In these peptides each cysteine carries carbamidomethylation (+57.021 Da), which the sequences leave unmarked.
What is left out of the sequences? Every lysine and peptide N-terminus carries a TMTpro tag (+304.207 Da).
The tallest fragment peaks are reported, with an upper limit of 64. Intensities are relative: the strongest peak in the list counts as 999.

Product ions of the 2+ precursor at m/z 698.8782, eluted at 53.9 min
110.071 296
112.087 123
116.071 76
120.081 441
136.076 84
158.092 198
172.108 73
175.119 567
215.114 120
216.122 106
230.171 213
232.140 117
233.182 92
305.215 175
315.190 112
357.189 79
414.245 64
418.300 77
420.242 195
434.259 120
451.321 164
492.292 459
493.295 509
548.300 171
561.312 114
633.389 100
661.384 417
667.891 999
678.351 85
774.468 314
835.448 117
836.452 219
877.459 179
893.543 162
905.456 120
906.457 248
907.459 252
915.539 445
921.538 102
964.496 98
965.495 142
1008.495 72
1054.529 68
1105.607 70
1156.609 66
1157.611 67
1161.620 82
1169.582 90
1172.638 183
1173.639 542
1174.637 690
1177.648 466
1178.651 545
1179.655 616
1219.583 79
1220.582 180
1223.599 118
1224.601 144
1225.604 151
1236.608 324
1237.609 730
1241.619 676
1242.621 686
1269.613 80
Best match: EEGGLDFLGR
Chance of being right: 0.90
Next best: -
Elemental formula: C55[13C]7H98N14[15N]2O20
Monoisotopic mass: 1395.7319 Da
Cleavages seen: 4 of 9
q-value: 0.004
Source protein: RNA-binding protein 6 (RBM6, P78332)
Position in protein: 387-396
Precursor neutral mass: 1395.742 Da
Annotated peaks: y1 (175.119), y2 (232.140), y4 (492.292), b1 (434.259), b6 (905.456), y1-NH3 (158.092), y2-NH3 (215.114), a6 (877.459), imm(R-NH3) (112.087), imm(F) (120.081), whole tag (305.215)

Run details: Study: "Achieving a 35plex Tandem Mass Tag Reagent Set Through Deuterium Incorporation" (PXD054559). This sample is of Homo sapiens origin. Recorded for this sample: material: cells. Proteolysis was carried out with trypsin. Which fragmentation method? HCD.